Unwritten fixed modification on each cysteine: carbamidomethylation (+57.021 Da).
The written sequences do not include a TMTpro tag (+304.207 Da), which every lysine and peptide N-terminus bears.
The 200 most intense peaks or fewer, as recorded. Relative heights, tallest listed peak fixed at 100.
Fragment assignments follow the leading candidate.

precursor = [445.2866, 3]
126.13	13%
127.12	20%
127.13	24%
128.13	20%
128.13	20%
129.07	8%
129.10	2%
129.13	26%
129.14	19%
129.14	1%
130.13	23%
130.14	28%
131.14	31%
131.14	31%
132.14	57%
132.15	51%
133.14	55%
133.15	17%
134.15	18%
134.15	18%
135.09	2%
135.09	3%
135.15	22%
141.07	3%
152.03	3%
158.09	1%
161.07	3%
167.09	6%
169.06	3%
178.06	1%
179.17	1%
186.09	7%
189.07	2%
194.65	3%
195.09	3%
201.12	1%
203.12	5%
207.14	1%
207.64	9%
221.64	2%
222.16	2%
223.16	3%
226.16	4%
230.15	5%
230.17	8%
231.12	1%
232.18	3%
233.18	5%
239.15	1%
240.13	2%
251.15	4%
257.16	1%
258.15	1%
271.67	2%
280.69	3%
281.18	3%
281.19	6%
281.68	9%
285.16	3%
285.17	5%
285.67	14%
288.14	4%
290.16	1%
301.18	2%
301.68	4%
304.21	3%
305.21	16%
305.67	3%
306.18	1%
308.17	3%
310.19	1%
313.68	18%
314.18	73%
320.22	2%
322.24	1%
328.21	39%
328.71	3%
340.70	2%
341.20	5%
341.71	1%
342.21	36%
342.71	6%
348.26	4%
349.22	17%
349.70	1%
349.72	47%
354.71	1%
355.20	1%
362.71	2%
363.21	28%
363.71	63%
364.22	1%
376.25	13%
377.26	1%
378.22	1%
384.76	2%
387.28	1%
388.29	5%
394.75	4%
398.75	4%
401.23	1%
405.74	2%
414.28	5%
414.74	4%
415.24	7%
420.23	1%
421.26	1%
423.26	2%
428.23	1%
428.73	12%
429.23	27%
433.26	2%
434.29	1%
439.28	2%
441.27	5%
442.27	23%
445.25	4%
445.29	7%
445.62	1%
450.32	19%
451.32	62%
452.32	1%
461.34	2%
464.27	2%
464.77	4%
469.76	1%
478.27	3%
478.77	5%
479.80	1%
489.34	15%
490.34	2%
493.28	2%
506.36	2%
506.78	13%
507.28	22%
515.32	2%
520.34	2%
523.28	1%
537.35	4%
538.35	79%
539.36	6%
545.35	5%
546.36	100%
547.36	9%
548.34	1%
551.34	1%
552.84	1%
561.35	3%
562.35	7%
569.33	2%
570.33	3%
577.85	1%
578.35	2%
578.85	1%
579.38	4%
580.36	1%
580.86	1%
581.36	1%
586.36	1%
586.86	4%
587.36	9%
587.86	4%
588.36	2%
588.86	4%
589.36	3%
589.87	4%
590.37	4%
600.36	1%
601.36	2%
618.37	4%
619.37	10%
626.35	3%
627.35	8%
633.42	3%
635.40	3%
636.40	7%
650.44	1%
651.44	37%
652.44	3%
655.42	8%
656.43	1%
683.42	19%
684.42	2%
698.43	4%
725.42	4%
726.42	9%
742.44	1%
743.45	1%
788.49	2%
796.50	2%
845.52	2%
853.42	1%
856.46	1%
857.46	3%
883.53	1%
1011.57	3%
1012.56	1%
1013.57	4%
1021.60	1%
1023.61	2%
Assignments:
126.13: reporter ion
127.12: reporter ion
127.13: reporter ion
128.13: reporter ion
128.13: reporter ion
129.13: reporter ion
129.14: reporter ion
129.14: reporter ion
130.13: reporter ion
130.14: reporter ion
131.14: reporter ion
131.14: reporter ion
132.14: reporter ion
132.15: reporter ion
133.14: reporter ion
133.15: reporter ion
134.15: reporter ion
134.15: reporter ion
135.15: reporter ion
226.16: y1++
305.21: intact tag
308.17: int. LGH
342.21: b4++
342.71: b4++ M+1
348.26: a1
376.25: b1
377.26: b1 M+1
394.75: y4++
398.75: b5++
421.26: int. LGHL
423.26: y5++
433.26: b6-H2O++
434.29: y1-NH3
439.28: precursor-H2O+++
442.27: b6++
445.29: precursor+++
445.62: precursor+++ M+1
451.32: y1
452.32: y1 M+1
461.34: a2
479.80: y6++
489.34: b2
490.34: b2 M+1
520.34: y2-H2O
538.35: y2
539.36: y2 M+1
546.36: b3
547.36: b3 M+1
633.42: y3-H2O
651.44: y3
652.44: y3 M+1
655.42: a4
656.43: a4 M+1
683.42: b4
684.42: b4 M+1
788.49: y4
796.50: b5
845.52: y5
883.53: b6
Peptide: ALGHLSK
Assignment confidence: firm
Other possibilities: n/a
Monoisotopic mass: 1332.8375 Da | Intensity explained: 56% | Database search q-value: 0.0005 | Order not fixed by the main ion series: none

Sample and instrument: The sample analysed here came from Mus musculus. Enzyme: trypsin. The fragments were produced by HCD.